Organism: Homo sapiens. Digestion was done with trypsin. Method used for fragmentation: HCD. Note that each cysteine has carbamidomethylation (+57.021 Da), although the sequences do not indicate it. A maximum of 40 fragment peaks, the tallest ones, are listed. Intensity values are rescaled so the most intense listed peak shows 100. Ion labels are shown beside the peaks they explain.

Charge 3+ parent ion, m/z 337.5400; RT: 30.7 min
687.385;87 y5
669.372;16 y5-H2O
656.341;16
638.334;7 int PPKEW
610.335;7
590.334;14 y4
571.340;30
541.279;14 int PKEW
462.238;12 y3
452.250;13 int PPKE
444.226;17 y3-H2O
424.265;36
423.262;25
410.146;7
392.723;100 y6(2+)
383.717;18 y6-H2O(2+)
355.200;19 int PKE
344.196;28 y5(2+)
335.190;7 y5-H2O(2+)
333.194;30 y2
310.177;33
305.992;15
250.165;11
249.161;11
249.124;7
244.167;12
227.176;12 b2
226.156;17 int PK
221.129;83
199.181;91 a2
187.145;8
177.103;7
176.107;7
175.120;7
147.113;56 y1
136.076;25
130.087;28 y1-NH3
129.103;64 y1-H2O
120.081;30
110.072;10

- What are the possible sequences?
  IIPPKEWK
Match probability: 0.99